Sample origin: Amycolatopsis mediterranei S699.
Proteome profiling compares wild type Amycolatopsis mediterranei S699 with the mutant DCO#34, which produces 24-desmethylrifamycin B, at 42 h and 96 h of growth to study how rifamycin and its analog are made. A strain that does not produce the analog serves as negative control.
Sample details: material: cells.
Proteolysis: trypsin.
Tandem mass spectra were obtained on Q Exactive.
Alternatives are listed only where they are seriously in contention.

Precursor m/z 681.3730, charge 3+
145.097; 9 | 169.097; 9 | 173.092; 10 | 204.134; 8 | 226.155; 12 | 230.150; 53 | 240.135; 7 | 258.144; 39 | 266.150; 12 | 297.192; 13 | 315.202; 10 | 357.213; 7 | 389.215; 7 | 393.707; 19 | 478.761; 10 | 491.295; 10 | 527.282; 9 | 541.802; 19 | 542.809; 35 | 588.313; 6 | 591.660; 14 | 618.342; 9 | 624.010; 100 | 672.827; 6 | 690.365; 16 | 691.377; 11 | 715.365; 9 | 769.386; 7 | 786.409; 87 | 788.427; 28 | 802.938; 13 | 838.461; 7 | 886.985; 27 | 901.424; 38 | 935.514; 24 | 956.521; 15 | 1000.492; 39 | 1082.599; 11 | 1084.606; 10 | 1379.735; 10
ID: ATPPAPKPAEPAKPTAQANGK
Chance of being right: 0.99
Modified residues: none
Chemical formula: C90H148N26O28
Calculated mass: 2041.0956 Da
Matched intensity: 55%
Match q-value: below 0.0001
Source protein: Uncharacterized protein (RAM_00170, A0A9R0U4E8)
Residues: 147-167
Protein's organism: Amycolatopsis mediterranei
Measured neutral mass: 2041.097 Da
Residues whose order the peaks leave open: A1-T2, P6-K7, P8-E10, P11-K13, P14-T15, A16-Q17, A18-N19, G20-K21
Peak assignments:
y2: 204.134
y4: 389.215
y6: 588.313
y8: 786.409
y8++: 393.707
y11: 1082.599
y11++: 541.802
y14: 1379.735
y14++: 690.365
y16++: 802.938
y17++: 838.461
y18++: 886.985
y18+++: 591.660
y19++: 935.514
y19+++: 624.010
b2: 173.092
y8-NH3: 769.386
a2: 145.097
internal PPA: 266.150
internal APK: 297.192
internal PPAPK: 491.295